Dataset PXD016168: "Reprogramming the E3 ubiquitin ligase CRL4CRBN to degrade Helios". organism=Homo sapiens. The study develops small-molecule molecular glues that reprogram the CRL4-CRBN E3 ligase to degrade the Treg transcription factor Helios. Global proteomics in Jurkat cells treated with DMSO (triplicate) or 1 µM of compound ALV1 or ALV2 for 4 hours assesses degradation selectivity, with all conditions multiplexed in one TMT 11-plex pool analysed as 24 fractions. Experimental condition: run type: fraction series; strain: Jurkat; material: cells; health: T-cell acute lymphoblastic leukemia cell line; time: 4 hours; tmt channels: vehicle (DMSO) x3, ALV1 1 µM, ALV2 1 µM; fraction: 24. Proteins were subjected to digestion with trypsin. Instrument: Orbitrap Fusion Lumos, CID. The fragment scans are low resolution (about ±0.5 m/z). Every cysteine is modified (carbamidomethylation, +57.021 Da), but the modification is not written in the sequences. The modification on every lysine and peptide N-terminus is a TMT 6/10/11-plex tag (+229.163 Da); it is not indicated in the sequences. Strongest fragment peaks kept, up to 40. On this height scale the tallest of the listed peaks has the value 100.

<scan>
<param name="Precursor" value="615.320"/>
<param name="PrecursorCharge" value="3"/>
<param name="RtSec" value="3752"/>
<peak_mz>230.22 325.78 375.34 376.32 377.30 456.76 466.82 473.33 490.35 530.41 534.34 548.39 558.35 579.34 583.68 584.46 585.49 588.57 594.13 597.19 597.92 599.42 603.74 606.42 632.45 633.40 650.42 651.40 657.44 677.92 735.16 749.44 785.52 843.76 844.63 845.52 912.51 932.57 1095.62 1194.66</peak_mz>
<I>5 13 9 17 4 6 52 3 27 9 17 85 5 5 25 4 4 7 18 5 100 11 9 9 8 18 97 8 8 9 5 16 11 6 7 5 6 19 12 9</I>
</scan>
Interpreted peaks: 376.32 is y1 +K; 490.35 is y2 +N; 650.42 is y3 +C; 325.78 is y3^2; 749.44 is y4 +V; 375.34 is y4^2; 912.51 is y5 +Y; 456.76 is y5^2; 594.13 is y7^2 +QM(ox); 558.35 is b3 +QAE; 657.44 is b4 +V; 785.52 is b5 +Q; 932.57 is b6 +M(ox); 466.82 is b6^2; 1095.62 is b7 +Y; 548.39 is b7^2; 1194.66 is b8 +V; 597.92 is b8^2; 677.92 is b9^2 +C; 473.33 is y2-NH3; 632.45 is y3-H2O; 633.40 is y3-NH3; 530.41 is a3 or y6^2; 377.30 is y1 13C; 651.40 is y3 13C
Assignment: QAEVQM(ox)YVCNK - very high
Modified residues: oxidation on M6
Elemental formula: C73[13C]8H132N18[15N]2O24S2
Bonds covered: 8 of 10
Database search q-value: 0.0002
Taxon: Homo sapiens
Observed mass: 1842.938 Da
Residues the ladder does not order: Q1-E3